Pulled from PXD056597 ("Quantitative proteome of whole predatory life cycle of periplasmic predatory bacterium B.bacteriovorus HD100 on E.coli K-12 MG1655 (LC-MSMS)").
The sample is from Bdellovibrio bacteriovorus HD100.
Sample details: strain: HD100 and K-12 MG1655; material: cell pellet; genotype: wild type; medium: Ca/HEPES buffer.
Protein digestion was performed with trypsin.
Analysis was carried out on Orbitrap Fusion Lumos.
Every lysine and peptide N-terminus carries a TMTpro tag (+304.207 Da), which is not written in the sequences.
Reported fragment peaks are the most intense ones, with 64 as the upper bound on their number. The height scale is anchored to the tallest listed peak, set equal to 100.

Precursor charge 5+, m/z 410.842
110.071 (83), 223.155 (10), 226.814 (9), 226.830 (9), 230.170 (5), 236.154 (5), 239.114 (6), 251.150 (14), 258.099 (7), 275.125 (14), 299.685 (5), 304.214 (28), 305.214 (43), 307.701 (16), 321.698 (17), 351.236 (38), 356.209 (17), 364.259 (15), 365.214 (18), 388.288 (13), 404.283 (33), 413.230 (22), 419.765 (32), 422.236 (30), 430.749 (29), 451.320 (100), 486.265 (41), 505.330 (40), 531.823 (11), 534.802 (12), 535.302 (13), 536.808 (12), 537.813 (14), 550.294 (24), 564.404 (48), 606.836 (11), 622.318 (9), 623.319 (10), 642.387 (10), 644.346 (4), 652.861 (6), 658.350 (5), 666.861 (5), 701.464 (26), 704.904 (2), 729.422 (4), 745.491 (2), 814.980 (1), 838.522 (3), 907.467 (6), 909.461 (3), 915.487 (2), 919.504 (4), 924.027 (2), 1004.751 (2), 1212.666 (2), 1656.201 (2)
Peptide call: VTHSNQQIHHIK
Certainty: 99%
Could also be: none
Mods: only the fixed ones; Calculated mass: 2049.1729 Da; Backbone bonds with an ion: 11 of 11; From protein: histidine kinase (Bd1657, Q6MMH4); Measured neutral mass: 2049.174 Da; Order not fixed by the main ion series: none
Identified fragments: {"y1+": 451.32, "y2+": 564.40, "y3+": 701.46, "y3++": 351.24, "y4+": 838.52, "y4++": 419.77, "y9++": 704.90, "b1+": 404.28, "b2+": 505.33, "b3+": 642.39, "b3++": 321.70, "b4+": 729.42, "b4++": 365.21, "b5++": 422.24, "b6++": 486.27, "b7++": 550.29, "b8+": 1212.67, "b8++": 606.84, "y6-NH3++": 531.82, "b4-H2O++": 356.21, "b5-H2O++": 413.23, "IH-CO internal": 223.16, "TH internal": 239.11, "IH internal": 251.15, "HH internal": 275.13, "imm H": 110.07, "whole tag": 305.21}